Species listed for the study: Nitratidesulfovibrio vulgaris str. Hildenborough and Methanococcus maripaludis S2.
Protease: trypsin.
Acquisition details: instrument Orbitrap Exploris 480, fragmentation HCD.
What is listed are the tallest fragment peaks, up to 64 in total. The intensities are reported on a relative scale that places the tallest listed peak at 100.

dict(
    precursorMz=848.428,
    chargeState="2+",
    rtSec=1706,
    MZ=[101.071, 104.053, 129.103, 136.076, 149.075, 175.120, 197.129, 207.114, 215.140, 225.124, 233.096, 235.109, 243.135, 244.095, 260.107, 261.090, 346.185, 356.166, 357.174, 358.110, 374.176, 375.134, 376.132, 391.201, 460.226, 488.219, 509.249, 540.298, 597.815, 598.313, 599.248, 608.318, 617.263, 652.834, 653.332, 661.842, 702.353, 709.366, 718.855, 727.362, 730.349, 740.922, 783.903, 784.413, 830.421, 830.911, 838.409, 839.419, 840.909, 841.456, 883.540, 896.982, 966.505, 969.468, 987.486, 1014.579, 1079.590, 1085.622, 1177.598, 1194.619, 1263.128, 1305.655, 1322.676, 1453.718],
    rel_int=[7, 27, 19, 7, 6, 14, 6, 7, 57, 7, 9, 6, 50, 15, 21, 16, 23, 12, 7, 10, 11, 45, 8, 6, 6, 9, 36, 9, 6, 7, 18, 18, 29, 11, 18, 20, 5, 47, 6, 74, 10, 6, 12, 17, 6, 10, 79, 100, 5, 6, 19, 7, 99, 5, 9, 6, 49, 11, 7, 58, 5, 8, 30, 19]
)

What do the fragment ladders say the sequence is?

The precursor at m/z 848.428, charge 2+, has a neutral mass of 1694.841 Da.

y ladder, read from the C-terminal end, beginning with water plus a proton (19.018):
y1 175.120: +156.102 = R
y3 346.185: +171.065 = possibly G + N
y4 509.249: +163.064 = Y
y5 608.318: +99.069 = V
y6 709.366: +101.048 = T
y7 838.409: +129.043 = E
y8 966.505: +128.096 = K
y9 1079.590: +113.085 = L/I
y10 1194.619: +115.029 = D
y11 1322.676: +128.057 = Q
y12 1453.718: +131.042 = M
Difference between MH+ and the last y ion: 242.13 = possibly E + L/I, or K + N

From a start of one proton (1.007), the b ions read from the N-terminal end:
b2 243.135: +242.128 = possibly E + L/I, or K + N
b3 374.176: +131.041 = M
b5 617.263: +243.087 = possibly D + Q, or E + N, or G + W
b6 730.349: +113.086 = L/I
b8 987.486: +257.137 = possibly E + K, or R + T

These singly charged ions give only part of the sequence: [242.128 Da]MQDLKETVY[171.065 Da]R. I and L are not distinguished.

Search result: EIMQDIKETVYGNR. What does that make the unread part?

EI accounts for the 242.128 gap (calc. 242.127).
GN accounts for the 171.065 gap (calc. 171.064).
Calculated mass 1694.830 Da; observed 1694.841 Da.

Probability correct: 0.99
Interpreted peaks:
839.419,precursor-H2O++
966.505,y(8)
838.409,y(7)
727.362,y(12)++
1194.619,y(10)
215.140,a(2)
243.135,b(2)
1079.590,y(9)
709.366,y(6)
375.134,int. MQD
509.249,y(4)
1322.676,y(11)
617.263,b(5)
104.053,M immonium
346.185,y(3)
260.107,int. MQ
661.842,y(11)++
1453.718,y(12)
599.248,b(5)-H2O
653.332,y(11)-NH3++
608.318,y(5)
244.095,int. QD
175.120,y(1)
783.903,y(13)++
356.166,b(3)-H2O
652.834,y(11)-H2O++
374.176,b(3)
730.349,b(6)
540.298,y(9)++
987.486,b(8)
488.219,int. IMQD
1305.655,y(11)-NH3
101.071,Q immonium
136.076,Y immonium
1177.598,y(10)-NH3
598.313,y(10)++ M+1
225.124,b(2)-H2O
597.815,y(10)++
718.855,y(12)-NH3++
969.468,b(8)-H2O
702.353,a(6)